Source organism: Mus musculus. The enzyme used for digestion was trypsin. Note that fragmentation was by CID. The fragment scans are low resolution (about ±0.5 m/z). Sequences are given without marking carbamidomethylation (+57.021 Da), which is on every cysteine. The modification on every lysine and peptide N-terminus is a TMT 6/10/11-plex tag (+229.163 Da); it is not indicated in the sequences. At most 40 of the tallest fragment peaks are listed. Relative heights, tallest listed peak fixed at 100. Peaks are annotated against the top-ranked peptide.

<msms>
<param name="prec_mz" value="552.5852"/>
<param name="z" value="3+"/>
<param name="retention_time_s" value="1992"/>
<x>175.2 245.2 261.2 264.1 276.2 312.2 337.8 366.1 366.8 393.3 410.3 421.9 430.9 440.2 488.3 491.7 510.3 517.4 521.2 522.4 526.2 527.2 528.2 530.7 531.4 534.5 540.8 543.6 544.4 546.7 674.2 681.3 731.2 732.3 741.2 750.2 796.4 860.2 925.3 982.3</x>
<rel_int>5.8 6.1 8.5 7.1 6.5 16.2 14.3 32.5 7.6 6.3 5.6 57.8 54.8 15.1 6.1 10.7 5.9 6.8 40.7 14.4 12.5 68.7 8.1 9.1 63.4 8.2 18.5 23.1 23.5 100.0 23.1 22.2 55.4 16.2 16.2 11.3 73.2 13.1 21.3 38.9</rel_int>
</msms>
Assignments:
ion	m/z
y1 +R	175.2
y2 +H	312.2
y3 +Q	440.2
y4 +S	527.2
y4++	264.1
y5 +F	674.2
y5++	337.8
y6 +G	731.2
y6++	366.1
y7 +E	860.2
y7++	430.9
y8++ +D	488.3
b1 +Y	393.3
b2 +Q	521.2
b2++	261.2
b3 +C	681.3
b4 +D	796.4
b5 +E	925.3
b6 +G	982.3
b6++	491.7
b10++	741.2
y4-NH3	510.3
y10+++ or y7-H2O++	421.9
precursor-H2O+++	546.7
b2 isotope	522.4
y4 isotope	528.2
y6 isotope	732.3
First choice: YQCDEGFSQHR
Conf.: confident
PTMs: only the fixed ones
Chemical formula: C67[13C]4H103N20[15N]O23S
Precursor mass error: -1.4 ppm
Backbone bonds with an ion: 10 of 10
Neutral mass: 1654.734 Da
Stretches of unproven order: none